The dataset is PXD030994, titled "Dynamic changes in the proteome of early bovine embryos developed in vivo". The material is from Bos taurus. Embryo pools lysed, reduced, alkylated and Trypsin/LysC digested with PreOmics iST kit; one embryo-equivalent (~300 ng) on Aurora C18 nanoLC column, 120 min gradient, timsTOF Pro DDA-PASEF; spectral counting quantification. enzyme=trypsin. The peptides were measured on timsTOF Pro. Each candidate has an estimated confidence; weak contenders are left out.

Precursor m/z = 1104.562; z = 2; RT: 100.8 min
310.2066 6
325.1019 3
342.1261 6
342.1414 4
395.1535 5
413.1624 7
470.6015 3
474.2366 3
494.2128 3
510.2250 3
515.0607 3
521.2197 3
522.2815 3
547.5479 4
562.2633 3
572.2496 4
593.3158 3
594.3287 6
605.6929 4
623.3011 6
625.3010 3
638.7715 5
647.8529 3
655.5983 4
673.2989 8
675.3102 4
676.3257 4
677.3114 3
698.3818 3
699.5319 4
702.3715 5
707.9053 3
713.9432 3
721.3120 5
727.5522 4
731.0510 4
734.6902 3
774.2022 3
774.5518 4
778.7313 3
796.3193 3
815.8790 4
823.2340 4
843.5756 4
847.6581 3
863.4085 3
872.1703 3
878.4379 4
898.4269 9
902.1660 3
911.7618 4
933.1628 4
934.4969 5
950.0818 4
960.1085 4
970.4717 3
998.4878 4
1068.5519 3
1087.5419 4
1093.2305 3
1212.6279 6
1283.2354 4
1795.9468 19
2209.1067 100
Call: DPEAPIFQVADYGIVADLFK
Est. probability: 90%
Chemical formula: C104H154N22O31 | Matched intensity: 16% | Backbone bonds with an ion: 6 of 19 | Residues whose order the peaks leave open: D1-E3, F7-Q8, V9-A10, D11-K20
Matched peaks: 342.1261 = b3 | 395.1535 = b4-H2O | 413.1624 = b4 | 510.2250 = b5 | 623.3011 = b6 | 898.4269 = b8 | 1068.5519 = b10 | 1795.9468 = y16